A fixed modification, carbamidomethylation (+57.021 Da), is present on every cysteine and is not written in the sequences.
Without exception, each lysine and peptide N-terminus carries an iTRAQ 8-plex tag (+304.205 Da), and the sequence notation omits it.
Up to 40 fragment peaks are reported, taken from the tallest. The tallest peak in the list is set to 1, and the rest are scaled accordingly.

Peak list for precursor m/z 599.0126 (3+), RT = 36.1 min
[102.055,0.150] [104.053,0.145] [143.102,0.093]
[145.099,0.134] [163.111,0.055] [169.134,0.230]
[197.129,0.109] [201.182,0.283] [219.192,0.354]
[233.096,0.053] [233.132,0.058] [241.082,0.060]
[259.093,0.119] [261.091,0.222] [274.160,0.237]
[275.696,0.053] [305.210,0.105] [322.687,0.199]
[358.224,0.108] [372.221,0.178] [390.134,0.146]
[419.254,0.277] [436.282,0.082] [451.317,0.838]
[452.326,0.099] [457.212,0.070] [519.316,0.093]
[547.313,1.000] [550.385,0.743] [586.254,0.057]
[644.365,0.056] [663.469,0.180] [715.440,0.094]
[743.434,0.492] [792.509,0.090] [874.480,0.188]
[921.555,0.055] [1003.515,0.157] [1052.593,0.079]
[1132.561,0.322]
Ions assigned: b(2) = 547.313, y(1) = 451.317, y(2) = 550.385, b(4) = 743.434, b(7) = 1132.561, b(1) = 419.254, int. PV-CO = 169.134, int. ME = 261.091, b(5) = 874.480, y(3) = 663.469, b(6) = 1003.515, immonium E = 102.055, int. MEE = 390.134, immonium M = 104.053, int. EE = 259.093, int. PV = 197.129, cleaved tag = 305.210, a(4) = 715.440, a(2) = 519.316, y(4) = 792.509, y(6) = 1052.593, int. PVME = 457.212, int. EE-H2O = 241.082, int. PVMEE = 586.254, b(3) = 644.365, y(5) = 921.555, int. ME-CO = 233.096, y(2)²⁺ = 275.696
Assignment: NQPVMEEIVK [near certain, 99%]
PTMs: only the fixed ones
Theoretical neutral mass: 1794.0171 Da
Bonds covered: 9 of 9
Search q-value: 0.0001
Neutral mass: 1794.016 Da
Specificity: one end was not made by the enzyme

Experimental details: The sample comes from Penaeus vannamei. Recorded for this sample: material: hepatopancreas; treatment: white spot syndrome virus infection; time: 12 h post infection. Peptides were produced with trypsin as the protease. The mass spectrometer was Q Exactive HF.